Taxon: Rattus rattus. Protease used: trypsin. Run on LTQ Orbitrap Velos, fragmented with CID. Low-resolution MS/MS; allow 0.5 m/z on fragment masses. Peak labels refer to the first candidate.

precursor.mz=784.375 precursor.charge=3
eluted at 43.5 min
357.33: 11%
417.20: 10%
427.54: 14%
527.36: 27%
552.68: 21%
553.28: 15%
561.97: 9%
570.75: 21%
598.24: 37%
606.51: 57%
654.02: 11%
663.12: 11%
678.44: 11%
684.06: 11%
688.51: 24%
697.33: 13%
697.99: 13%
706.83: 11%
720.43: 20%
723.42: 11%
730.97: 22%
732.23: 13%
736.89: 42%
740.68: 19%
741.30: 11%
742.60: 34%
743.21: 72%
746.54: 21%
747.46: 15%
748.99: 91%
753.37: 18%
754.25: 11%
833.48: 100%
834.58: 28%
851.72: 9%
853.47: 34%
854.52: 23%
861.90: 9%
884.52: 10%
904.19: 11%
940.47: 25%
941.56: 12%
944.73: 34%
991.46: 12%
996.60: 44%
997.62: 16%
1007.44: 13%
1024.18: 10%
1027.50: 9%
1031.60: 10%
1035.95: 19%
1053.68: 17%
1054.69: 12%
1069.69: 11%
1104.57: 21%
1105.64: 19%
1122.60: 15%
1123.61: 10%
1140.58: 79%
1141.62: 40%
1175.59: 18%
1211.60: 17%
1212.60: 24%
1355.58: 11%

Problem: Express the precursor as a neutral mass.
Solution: First m/z − 1.00728, then × 3: 2350.103 Da.

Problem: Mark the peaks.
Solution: y(6) at 853.47; y(7) at 940.47; y(8) at 1027.50; y(10) at 1211.60; y(10)^2+ at 606.51; y(12) at 1355.58; y(12)^2+ at 678.44; y(16)^2+ at 944.73; b(4) at 720.43; b(5) at 833.48; b(6) at 996.60; b(7) at 1053.68; b(8) at 1140.58; b(10)^2+ at 663.12; b(8)-H2O at 1122.60; b(10)-H2O^2+ at 654.02; b(5) isotope at 834.58; y(6) isotope at 854.52; y(7) isotope at 941.56; b(6) isotope at 997.62; b(7) isotope at 1054.69; b(8) isotope at 1141.62

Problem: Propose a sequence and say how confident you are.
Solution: [+304.2054]-ASEQIYGSPSSSP[+15.9949]YEC[+57.0215]LR
Confidence: good, 85%
Runners-up: none

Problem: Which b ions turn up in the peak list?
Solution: b4, b5, b6, b7, b8 and b10.